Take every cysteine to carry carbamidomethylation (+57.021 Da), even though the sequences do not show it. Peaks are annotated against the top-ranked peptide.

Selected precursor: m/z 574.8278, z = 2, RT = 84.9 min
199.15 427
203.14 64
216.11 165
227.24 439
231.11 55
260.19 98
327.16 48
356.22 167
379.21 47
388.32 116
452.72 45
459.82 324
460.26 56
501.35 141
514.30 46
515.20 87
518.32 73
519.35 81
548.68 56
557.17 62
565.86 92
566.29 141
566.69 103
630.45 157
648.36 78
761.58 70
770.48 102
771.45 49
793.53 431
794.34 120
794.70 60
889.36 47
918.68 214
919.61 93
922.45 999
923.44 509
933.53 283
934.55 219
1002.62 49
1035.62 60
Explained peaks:
  260.19 y2
  388.32 y3
  501.35 y4
  630.45 y5
  793.53 y6
  922.45 y7
  1035.62 y8
  518.32 y8++
  227.24 b2
  356.22 b3
  519.35 b4
  648.36 b5
  761.58 b6
  1002.62 b8
  199.15 a2
  565.86 precursor-H2O++
  566.69 precursor-NH3++
  794.34 y6 iso1
  923.44 y7 iso1
Best candidate: LLEYELQLK
Assignment confidence: very high, 99%
PTMs: none
Calculated monoisotopic mass: 1147.6489 Da
Explained intensity: 65%
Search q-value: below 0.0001

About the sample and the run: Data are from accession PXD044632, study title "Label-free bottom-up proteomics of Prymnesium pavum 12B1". The sample comes from Prymnesium parvum. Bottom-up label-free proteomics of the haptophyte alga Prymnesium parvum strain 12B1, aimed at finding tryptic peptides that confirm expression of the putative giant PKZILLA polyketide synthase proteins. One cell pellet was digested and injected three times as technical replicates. Lyophilized cells lysed in urea/SDS buffer, sonicated, reduced (DTT), alkylated (IAA), trypsin digested; nanoLC C18 (150 mm) 183-min gradient, Orbitrap Fusion positive mode, data-dependent HCD with ion-trap MS2. Sample conditions: strain: 12B1; material: lyophilized cell pellet; extract: tryptic peptides (urea/SDS lysate). For digestion, trypsin was used. Run on Orbitrap Fusion, fragmented with CID. Fragment masses are of low resolution, good to about 0.5 m/z.